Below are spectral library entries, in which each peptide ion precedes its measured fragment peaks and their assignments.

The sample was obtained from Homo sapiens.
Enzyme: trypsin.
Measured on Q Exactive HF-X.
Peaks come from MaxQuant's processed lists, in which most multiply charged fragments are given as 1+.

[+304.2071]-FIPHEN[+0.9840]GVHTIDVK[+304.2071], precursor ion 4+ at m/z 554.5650
110.072 | 100 = immonium H; 120.081 | 5 = immonium F; 166.061 | 6; 175.119 | 9
185.129 | 3; 187.144 | 12; 207.124 | 7 = internal PH-CO; 221.103 | 4 = internal HT-H2O
230.170 | 7; 235.119 | 14 = internal PH; 239.114 | 6 = internal HT; 294.156 | 3 = internal GVH
305.214 | 12 = tag ion; 323.225 | 6; 348.257 | 12; 364.162 | 4 = internal PHE
374.235 | 7; 376.196 | 3; 388.290 | 4; 424.288 | 10 = a1
440.214 | 10; 449.215 | 3; 451.320 | 35 = y1; 452.283 | 58 = b1
467.225 | 3 = internal HTID; 479.189 | 4 = internal PHEN[+0.9840]; 499.298 | 6; 510.231 | 3
536.210 | 3 = internal PHEN[+0.9840]G; 537.336 | 3; 537.373 | 8 = a2; 538.226 | 4
550.389 | 25 = y2; 558.360 | 5; 565.368 | 81 = b2; 614.326 | 10
624.337 | 5; 635.279 | 6 = internal PHEN[+0.9840]GV; 662.420 | 6 = b3; 665.416 | 35 = y3
752.387 | 13; 771.483 | 8 = a4; 778.500 | 11 = y4; 799.479 | 17 = b4
852.432 | 5; 854.436 | 3; 855.375 | 3; 879.549 | 5 = y5
924.472 | 5; 928.523 | 17 = b5; 998.595 | 9 = y6-H2O; 1037.559 | 3
1043.549 | 9 = b6; 1072.577 | 6 = a7; 1100.571 | 39 = b7; 1153.630 | 4
1171.643 | 21 = a8; 1199.639 | 40 = b8; 1308.703 | 15 = a9; 1336.697 | 11 = b9
1391.739 | 6; 1419.734 | 11 = b10-H2O; 1437.746 | 5 = b10; 1504.823 | 3
ID confidence: firm